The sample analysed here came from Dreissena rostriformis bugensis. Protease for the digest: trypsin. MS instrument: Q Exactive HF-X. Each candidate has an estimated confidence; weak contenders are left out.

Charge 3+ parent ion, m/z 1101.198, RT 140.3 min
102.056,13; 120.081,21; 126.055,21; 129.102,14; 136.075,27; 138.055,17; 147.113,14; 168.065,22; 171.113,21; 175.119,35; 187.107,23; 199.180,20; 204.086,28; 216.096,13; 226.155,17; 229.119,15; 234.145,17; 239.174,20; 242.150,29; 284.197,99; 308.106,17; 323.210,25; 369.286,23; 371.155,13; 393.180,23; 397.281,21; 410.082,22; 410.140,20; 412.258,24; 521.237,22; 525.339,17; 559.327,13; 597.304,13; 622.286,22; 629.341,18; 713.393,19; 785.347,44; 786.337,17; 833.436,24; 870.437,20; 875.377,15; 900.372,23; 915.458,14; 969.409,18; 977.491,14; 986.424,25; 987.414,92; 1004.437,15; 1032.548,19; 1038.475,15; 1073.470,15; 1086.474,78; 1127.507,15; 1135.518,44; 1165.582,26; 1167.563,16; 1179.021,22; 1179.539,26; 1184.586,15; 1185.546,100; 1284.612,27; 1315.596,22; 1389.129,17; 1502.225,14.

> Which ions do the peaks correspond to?
147.113,y1
393.180,y3
521.237,y4
622.286,y5
785.347,y6
900.372,y7
987.414,y8
1086.474,y9
1185.546,y10
1284.612,y11
1038.475,y18++
1135.518,y20++
1315.596,y23++
1389.129,y24++
171.113,b2
284.197,b3
397.281,b4
525.339,b5
1032.548,b9
129.102,y1-H2O
369.286,a4
187.107,internal SV
226.155,internal PK
242.150,internal IQ
308.106,internal FC(+57.02)
323.210,internal PPK
412.258,internal GLIQ
120.081,immonium F
136.075,immonium Y

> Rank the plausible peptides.
#1 IGLIQFC(+57.02)ISPPKTDMDNSVVVSDYTQMDK (confidence 99%)

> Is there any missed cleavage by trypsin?
Missed sites: 1, after K12.

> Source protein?
T-complex protein 1 subunit delta (DPMN_101754, A0A9D4LKH8, Dreissena polymorpha), residues 343 to 371.

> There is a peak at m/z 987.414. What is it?
Assignment for m/z 987.414: y8, i.e. the last 8 residues (SDYTQMDK), charge 1+.